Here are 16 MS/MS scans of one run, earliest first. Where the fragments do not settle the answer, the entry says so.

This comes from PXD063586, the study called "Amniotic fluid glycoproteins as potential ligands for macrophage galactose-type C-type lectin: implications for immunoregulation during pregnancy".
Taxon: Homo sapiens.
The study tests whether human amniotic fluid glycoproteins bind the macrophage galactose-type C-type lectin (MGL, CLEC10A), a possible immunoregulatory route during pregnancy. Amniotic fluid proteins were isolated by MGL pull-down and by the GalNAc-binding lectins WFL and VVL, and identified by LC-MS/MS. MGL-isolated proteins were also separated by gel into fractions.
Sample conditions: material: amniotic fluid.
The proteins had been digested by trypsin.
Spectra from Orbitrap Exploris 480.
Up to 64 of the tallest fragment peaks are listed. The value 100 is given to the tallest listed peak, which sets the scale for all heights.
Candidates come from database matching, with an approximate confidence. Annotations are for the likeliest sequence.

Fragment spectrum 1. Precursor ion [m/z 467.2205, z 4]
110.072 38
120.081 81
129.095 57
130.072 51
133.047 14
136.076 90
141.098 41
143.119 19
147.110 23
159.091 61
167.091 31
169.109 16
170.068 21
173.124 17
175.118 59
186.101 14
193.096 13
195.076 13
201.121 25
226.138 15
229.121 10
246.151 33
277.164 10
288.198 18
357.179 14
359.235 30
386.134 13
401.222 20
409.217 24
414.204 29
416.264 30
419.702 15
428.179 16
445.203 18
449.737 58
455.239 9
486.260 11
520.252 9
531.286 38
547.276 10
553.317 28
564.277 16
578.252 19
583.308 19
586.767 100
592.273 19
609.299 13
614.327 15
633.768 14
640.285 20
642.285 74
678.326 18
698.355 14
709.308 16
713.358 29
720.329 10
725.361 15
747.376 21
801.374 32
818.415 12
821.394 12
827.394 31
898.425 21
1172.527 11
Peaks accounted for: Imm-Y 136.076, Imm-F 120.081, b11-NH3++ 642.285, y1 175.118, Imm-H 110.072, y13++ 801.374, b7 827.394, b6 713.358, b7++ 414.204, y3 401.222, y5 678.326, y4 564.277, b6++ 357.179
Assignment: FDHVITNMNNNYEPR at M+2
Estimated probability: 90%
Molecular formula: C80H118N24O26S
Calculated monoisotopic mass: 1862.8370 Da

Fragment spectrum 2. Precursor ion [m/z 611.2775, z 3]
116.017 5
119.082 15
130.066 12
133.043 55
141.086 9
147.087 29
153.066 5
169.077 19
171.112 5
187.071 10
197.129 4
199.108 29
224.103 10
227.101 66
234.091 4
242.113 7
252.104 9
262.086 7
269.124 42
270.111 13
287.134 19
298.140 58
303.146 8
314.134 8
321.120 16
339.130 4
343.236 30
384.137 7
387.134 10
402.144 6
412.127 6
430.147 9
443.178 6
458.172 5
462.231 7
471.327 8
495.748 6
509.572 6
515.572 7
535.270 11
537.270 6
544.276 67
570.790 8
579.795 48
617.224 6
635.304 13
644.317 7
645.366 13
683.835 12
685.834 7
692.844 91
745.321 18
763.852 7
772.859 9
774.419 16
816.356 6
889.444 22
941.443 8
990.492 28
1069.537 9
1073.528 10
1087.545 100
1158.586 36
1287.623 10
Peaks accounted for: y9 1087.545, y12++ 692.844, y9++ 544.276, internal PE 227.101, internal PEA 298.140, Imm-C(cam) 133.043, y10++ 579.795, y10 1158.586, y3 343.236, internal PT 199.108, y8 990.492, y7 889.444, internal PTDEC[+71.0371]K 745.321, y6 774.419, y11-H2O++ 635.304, b3-H2O 270.111, y12-H2O++ 683.835, y9-H2O++ 535.270, b2 187.071, y11 1287.623, internal C[+57.0215]PE 387.134, y9-H2O 1069.537, y13++ 772.859, internal C[+71.0371]K 303.146, y4 471.327, y10-H2O++ 570.790, internal PTD 314.134, y13+++ 515.572, y11++ 644.317, internal TC[+57.0215] 262.086, y13-H2O++ 763.852, internal PTDEC[+71.0371] 617.224, internal PTDE 443.178, y8++ 495.748, internal C[+57.0215]PEA 458.172, internal PT-CO 171.112, internal PV 197.129, internal TC[+57.0215]-CO 234.091
Assignment: EGTC[+57.0215]PEAPTDEC[+71.0371]KPVK
Estimated probability: 75%

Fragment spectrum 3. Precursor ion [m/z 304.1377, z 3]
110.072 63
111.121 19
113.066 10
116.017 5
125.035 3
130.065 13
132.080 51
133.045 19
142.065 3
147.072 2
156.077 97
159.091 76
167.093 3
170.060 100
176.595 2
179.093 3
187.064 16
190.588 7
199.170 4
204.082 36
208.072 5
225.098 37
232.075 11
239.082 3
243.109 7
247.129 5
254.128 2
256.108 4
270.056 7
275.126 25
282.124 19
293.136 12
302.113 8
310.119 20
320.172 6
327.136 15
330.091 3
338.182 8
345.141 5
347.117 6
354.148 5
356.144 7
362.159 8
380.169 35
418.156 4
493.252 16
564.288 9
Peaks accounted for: y1 156.077, Imm-W 159.091, Imm-H 110.072, internal SH 225.098, internal C[+57.0215]A-CO 204.082, y3 380.169, y2-H2O 275.126, y4 493.252, y2 293.136, internal C[+57.0215]A 232.075, y5 564.288, y3-H2O 362.159, internal LSH 338.182, y3++ 190.588, internal LSH-H2O 320.172, b2 347.117, y4++ 247.129, b3 418.156, y2++ 147.072
Assignment: WC[+57.0215]ALSHH
Estimated probability: 98%
Molecular formula: C40H55N13O10S
Calculated monoisotopic mass: 909.3916 Da
Specificity: one end was not made by the enzyme

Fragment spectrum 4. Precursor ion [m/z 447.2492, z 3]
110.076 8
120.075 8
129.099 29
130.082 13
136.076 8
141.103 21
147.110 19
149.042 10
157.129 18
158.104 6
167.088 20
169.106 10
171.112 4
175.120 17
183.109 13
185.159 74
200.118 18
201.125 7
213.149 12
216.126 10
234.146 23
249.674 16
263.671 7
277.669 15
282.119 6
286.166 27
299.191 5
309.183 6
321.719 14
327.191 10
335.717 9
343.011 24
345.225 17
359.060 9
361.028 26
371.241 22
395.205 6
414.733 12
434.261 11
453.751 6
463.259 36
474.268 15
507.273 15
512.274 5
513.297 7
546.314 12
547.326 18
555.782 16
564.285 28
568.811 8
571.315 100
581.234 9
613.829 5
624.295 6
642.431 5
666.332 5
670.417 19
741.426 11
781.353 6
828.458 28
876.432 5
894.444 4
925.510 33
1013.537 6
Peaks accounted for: y7 828.458, y2 234.146, y1 147.110, y10-NH3++ 555.782, y9++ 507.273, y7++ 414.733, y4 434.261, y6 741.426, y9 1013.537, y11++ 613.829
Assignment: LVNGQSH[+57.0215]ISLSK
Estimated probability: 75%

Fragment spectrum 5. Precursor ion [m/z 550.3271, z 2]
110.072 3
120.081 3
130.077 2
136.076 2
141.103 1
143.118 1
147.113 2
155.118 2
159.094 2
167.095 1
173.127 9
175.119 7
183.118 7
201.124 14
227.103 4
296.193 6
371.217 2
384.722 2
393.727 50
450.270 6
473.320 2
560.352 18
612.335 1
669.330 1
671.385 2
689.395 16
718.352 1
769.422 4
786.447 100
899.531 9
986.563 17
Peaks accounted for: y6 786.447, y6++ 393.727, y4 560.352, y8 986.563, y5 689.395, b2 201.124, y7 899.531, a2 173.127, y1 175.119, y7++ 450.270, y6-NH3 769.422, internal PE 227.103, y6-H2O++ 384.722, y3 473.320, y5-H2O 671.385, internal PESLK[+57.0215] 612.335
Assignment: ISLPESLK[+57.0215]R
Estimated probability: 75%

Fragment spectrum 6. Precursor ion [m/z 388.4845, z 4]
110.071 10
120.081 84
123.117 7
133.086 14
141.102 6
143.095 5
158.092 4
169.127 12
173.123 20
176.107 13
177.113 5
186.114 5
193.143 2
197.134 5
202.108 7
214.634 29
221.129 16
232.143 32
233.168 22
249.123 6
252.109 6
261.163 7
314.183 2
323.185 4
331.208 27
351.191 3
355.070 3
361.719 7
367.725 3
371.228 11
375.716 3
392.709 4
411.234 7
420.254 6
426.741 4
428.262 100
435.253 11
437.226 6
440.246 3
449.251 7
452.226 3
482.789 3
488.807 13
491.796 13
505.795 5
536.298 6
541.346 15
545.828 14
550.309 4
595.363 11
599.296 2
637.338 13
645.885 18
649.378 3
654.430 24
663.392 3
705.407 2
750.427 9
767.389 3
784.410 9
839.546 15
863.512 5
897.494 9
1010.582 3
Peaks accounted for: y4 428.262, Imm-F 120.081, y2 232.143, y4++ 214.634, y3 331.208, y6 654.430, a2 233.168, y11++ 645.885, internal FT-CO 221.129, y5 541.346, y7 839.546, y9++ 545.828, y8++ 488.807, y10++ 595.363, Imm-H 110.071, b7 897.494, y4-NH3 411.234, b2 261.163, b7++ 449.251, internal FT 249.123, internal NHK[+57.0215] 437.226, internal NH 252.109, internal VNHK[+57.0215] 536.298, b8++ 505.795, internal HK[+57.0215] 323.185, internal NHK[+57.0215]L 550.309, y1-NH3 158.092, b7-H2O++ 440.246, b8 1010.582, internal TVNH 452.226, y3-NH3 314.183
Assignment: IFTVNHK[+57.0215]LLPVGR
Estimated probability: 80%
Other candidates: IFTVNH[+57.0215]KLLPVGR, probability 10%
Localization is not certain.

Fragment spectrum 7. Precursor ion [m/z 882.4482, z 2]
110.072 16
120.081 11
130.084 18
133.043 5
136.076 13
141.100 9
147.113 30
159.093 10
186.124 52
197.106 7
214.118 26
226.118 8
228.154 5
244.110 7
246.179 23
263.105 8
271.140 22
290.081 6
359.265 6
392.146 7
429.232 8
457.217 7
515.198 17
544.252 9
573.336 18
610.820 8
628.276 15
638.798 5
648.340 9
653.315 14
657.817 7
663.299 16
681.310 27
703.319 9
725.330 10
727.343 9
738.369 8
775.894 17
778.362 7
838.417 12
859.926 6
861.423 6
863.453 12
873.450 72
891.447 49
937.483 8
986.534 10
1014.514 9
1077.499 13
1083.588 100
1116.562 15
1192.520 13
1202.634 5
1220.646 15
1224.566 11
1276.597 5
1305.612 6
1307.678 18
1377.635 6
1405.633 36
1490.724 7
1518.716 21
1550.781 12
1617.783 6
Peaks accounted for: y9 1083.588, y7 873.450, a2 186.124, b8 891.447, b12 1405.633, y1 147.113, b6 681.310, b2 214.118, y2 246.179, b3 271.140, b13 1518.716, y11 1307.678, y1-NH3 130.084, y13++ 775.894, Imm-H 110.072, b6-H2O 663.299, y10 1220.646, b10 1116.562, internal PQC[+57.0215]EI 628.276, a6 653.315, y13 1550.781, a8 863.453, internal PLPQC[+57.0215]E 725.330, Imm-W 159.093, y8 986.534, b5 544.252, b12++ 703.319, internal PQC[+57.0215]EIV 727.343, y5 648.340, internal PQ 226.118, internal GW 244.110, a13 1490.724, b4 457.217, b7 778.362, internal C[+57.0215]E 290.081, b14 1617.783, a12 1377.635, y3 359.265, Imm-C(cam) 133.043, y10-H2O 1202.634, b11++ 638.798, b11 1276.597
Assignment: [+57.0215]-GVGWSHPLPQC[+57.0215]EIVK
Estimated probability: 65%

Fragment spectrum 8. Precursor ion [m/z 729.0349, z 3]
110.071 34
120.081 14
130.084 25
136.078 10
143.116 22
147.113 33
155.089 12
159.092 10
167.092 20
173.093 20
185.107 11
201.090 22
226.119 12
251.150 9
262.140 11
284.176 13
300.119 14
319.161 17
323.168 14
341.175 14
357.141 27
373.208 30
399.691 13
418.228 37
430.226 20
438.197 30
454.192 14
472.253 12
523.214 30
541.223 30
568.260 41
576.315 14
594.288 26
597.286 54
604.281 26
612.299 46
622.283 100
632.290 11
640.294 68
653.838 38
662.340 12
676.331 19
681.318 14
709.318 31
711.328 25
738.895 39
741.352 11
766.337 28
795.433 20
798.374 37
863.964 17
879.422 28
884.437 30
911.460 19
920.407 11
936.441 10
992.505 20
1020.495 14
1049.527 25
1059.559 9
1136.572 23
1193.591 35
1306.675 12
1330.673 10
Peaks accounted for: y14++ 738.895, y12++ 653.838, y4 418.228, y7 798.374, y11 1193.591, Imm-H 110.071, y1 147.113, b6 709.318, b16++ 884.437, b7 766.337, b8 879.422, b10 1049.527, y1-NH3 130.084, y10 1136.572, y15++ 795.433, a2 173.093, b9 992.505, y8 911.460, y16++ 863.964, y3 319.161, a6 681.318, y7++ 399.691, y18+++ 662.340, y12 1306.675, internal PQ 226.119, y2 262.140, internal HL 251.150
Assignment: AEEEHLGILGPQLH[+57.0215]ADVGDK
Estimated probability: 60%
Other candidates: AEEEHLGILGPQLHAD[+57.0215]VGDK, probability 10%
Localization is not certain.

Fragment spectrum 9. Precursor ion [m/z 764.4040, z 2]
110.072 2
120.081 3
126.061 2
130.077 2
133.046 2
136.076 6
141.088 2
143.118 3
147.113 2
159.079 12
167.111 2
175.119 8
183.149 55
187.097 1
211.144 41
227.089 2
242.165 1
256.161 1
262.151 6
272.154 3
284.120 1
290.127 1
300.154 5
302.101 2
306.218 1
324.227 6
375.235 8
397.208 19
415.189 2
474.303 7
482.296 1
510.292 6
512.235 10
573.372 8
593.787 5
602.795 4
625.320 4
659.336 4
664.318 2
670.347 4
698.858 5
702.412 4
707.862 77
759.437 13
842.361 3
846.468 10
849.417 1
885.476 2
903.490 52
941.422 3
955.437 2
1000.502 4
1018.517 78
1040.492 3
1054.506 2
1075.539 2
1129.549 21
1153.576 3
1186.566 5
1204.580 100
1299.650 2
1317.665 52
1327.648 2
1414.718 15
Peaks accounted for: y11 1204.580, y10 1018.517, y13++ 707.862, a2 183.149, y9 903.490, y12 1317.665, b2 211.144, internal PIE[+57.0215] 397.208, y13 1414.718, y7 759.437, y8 846.468, internal PIE[+57.0215]D 512.235, y5 573.372, y3 375.235, y1 175.119, y4 474.303, b4 510.292, y2 262.151, b3 324.227, y11-H2O++ 593.787, y13-H2O++ 698.858, y11-H2O 1186.566, internal IE[+57.0215] 300.154, b5 625.320, y12++ 659.336, y10-H2O 1000.502, y11++ 602.795, y6 702.412, b11 1153.576, b10 1054.506, b9 955.437, internal E[+57.0215]D 302.101, y12-H2O 1299.650, y9-H2O 885.476, b3-H2O 306.218, a4 482.296
Assignment: IPIE[+57.0215]DGSGEVVLSR
Estimated probability: 75%

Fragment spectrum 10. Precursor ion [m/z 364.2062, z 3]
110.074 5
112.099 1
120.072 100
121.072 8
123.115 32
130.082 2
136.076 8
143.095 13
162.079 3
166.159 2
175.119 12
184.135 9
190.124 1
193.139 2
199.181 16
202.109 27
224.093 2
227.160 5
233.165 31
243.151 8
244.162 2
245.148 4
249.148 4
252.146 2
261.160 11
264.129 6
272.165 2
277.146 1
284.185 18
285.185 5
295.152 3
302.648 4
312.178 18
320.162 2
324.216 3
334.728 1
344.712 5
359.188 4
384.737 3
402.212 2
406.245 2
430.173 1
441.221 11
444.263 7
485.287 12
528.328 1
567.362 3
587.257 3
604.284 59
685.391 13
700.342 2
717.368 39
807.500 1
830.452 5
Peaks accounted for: y4 604.284, y5 717.368, a2 233.165, y2 312.178, y1 175.119, b2 261.160, y3 441.221, Imm-Y 136.076, b2-H2O 243.151, Imm-H 110.074, y6 830.452, y5++ 359.188, y4++ 302.648, y4-NH3 587.257, y2-NH3 295.152, y5-NH3 700.342, internal YEH 430.173
Assignment: LFLIYEHR
Estimated probability: 99%
Molecular formula: C53H79N13O12
Calculated monoisotopic mass: 1089.5971 Da
Specificity: one end was not made by the enzyme

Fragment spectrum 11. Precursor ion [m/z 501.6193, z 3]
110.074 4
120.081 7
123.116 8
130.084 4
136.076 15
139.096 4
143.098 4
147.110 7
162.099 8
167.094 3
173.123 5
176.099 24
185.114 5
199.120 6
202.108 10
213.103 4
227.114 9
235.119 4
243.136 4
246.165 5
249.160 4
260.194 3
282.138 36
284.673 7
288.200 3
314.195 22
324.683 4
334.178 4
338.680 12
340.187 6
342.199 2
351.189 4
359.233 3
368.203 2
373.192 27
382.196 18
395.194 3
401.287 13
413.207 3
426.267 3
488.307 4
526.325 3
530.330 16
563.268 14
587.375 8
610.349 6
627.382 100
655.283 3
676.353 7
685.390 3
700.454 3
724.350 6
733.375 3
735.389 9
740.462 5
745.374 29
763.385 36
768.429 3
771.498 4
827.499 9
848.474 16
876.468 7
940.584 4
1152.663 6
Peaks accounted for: y5 627.382, b4++ 282.138, b6 763.385, b6-H2O 745.374, b6-H2O++ 373.192, b2++ 176.099, y5++ 314.195, b6++ 382.196, a7 848.474, y4 530.330, b4 563.268, y3 401.287, b5++ 338.680, y7 827.499, a6 735.389, b5 676.353, b7 876.468, internal IPE 340.187, y10 1152.663, y6 740.462, b2 351.189, y8 940.584, internal EL 243.136, internal HP 235.119, Imm-H 110.074, b2-H2O++ 167.094, y2 288.200
Assignment: [+57.0215]-RHPDLSIPELLR
Estimated probability: 50%
Other candidates: RH[+57.0215]PDLSIPELLR, probability 25%
Localization is not certain.

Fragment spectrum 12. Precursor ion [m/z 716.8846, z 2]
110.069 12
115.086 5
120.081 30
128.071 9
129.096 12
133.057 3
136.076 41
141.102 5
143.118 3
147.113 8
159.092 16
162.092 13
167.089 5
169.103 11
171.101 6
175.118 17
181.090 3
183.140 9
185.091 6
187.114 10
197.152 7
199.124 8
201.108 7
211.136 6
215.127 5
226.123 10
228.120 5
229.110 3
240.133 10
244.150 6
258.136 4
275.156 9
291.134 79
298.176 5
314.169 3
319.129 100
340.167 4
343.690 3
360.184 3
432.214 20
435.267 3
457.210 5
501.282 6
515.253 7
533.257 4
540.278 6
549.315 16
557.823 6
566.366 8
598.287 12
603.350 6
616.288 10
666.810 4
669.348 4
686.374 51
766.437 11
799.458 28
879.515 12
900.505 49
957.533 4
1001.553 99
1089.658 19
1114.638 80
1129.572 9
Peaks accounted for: b2 319.129, y8 1001.553, y9 1114.638, a2 291.134, y5 686.374, y7 900.505, Imm-Y 136.076, Imm-F 120.081, y6 799.458, b3 432.214, y1 175.118, y4 549.315, a1 162.092, b4-H2O 515.253, y9++ 557.823, y8++ 501.282, b4 533.257, y5-NH3 669.348, y3 435.267, y5++ 343.690
Assignment: [+26.0157]-YEITTIHNLFR
Estimated probability: 85%
Calculated monoisotopic mass: 1431.7510 Da

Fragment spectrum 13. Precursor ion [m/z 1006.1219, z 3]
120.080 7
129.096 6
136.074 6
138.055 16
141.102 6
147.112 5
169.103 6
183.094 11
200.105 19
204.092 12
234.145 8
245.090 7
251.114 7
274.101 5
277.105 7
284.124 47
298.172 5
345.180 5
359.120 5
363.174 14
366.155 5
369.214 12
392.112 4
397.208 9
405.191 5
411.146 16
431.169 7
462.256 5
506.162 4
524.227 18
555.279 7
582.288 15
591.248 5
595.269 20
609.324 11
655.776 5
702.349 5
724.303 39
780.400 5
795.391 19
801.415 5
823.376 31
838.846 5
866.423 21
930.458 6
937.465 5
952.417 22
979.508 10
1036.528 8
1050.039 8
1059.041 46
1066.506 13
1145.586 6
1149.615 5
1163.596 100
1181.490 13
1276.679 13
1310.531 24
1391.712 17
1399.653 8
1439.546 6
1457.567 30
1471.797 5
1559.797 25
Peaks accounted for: y11 1163.596, internal PAD 284.124, b6 724.303, b7 823.376, b12 1457.567, y15 1559.797, b11 1310.531, b8 952.417, y8 866.423, b5 595.269, y7 795.391, b4 524.227, y13 1391.712, b3 411.146, y12 1276.679, b10 1181.490, internal PSLA 369.214, y5 609.324, y9 979.508, internal PADL 397.208, y2 234.145, internal PSLAAD 555.279, b2 251.114, Imm-F 120.080, y11-H2O 1145.586, b12-H2O 1439.546, y3-H2O 345.180, b10++ 591.248, y15++ 780.400, b11++ 655.776, y4 462.256, internal END 359.120, y1 147.112, internal DEM[+15.9949] 392.112
Assignment: [+26.0157]-SHC[+57.0215]IAEVENDEM[+15.9949]PADLPSLAADFVESK
Estimated probability: 85%
Calculated monoisotopic mass: 3015.3478 Da

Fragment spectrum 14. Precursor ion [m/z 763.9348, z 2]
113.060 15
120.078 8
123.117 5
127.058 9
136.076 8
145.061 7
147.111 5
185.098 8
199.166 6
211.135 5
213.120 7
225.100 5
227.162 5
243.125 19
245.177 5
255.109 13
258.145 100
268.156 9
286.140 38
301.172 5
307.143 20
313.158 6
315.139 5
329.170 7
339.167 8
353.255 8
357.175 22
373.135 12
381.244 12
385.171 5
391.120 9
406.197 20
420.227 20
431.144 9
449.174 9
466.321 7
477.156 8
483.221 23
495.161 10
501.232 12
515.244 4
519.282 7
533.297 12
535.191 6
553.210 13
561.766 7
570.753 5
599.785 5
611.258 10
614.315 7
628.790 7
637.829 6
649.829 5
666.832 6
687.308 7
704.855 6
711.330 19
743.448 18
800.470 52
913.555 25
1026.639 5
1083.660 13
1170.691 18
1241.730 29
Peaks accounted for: a2 258.145, y7 800.470, b2 286.140, y12 1241.730, y8 913.555, b5-H2O 483.221, b3 357.175, y2 307.143, y3 420.227, y11 1170.691, y6 743.448, y10 1083.660, b5 501.232, b3-H2O 339.167, a1 145.061, b6 614.315, y9 1026.639, y1 147.111
Assignment: [+57.0215]-DIASGLIGPLIIC[+57.0215]K
Estimated probability: 45%
Other candidates: D[+57.0215]IASGLIGPLIIC[+57.0215]K, probability 25%
Localization is not certain.

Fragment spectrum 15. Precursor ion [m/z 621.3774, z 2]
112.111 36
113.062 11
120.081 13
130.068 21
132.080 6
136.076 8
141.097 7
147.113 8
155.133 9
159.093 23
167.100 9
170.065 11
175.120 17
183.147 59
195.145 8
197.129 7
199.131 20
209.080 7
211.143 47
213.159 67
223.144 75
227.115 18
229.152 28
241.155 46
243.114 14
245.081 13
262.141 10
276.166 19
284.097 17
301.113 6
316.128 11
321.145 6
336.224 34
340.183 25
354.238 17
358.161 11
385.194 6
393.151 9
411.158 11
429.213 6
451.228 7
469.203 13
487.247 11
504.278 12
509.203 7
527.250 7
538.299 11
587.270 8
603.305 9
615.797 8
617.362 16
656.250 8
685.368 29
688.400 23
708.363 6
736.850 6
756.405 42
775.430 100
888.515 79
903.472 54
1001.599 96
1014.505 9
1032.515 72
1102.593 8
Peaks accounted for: y7 775.430, y9 1001.599, y8 888.515, b2-H2O 223.144, a2 213.159, b2 241.155, a1 112.111, b3-H2O 336.224, y6 688.400, y2 276.166, y1 175.120, b3 354.238, y5 617.362, y4 504.278, y4-NH3 487.247
Assignment: [+26.0157]-ITLLSALVETR
Estimated probability: 80%

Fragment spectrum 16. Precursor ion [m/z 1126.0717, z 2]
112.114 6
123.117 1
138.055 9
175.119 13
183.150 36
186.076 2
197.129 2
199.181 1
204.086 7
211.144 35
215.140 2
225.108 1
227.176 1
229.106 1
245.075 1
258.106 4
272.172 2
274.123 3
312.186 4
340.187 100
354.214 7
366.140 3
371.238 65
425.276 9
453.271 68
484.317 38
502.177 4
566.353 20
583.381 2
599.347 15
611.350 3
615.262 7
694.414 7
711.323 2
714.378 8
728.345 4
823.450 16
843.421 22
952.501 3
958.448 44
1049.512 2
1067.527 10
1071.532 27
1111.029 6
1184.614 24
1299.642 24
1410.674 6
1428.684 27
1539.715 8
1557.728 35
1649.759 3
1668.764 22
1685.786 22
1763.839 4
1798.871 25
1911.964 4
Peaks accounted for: b3 340.187, b4 453.271, y3 371.238, y8 958.448, a2 183.150, b2 211.144, y13 1557.728, y12 1428.684, y9 1071.532, y15 1798.871, y10 1184.614, y11 1299.642, y14 1685.786, y14-NH3 1668.764, y7 843.421, b5 566.353, b7 823.450, y5 599.347, y1 175.119, b9 1067.527, a4 425.276, y13-H2O 1539.715, y6 714.378, b6 694.414, y3-NH3 354.214, y12-H2O 1410.674, y16 1911.964, internal QEED 502.177, b8 952.501, b9-H2O 1049.512, internal PV 197.129, internal IL-CO 199.181, internal ED 245.075, internal IL 227.176
Assignment: [+26.0157]-ALEILQEEDLIDEDDIPVR
Estimated probability: 90%
Calculated monoisotopic mass: 2250.1267 Da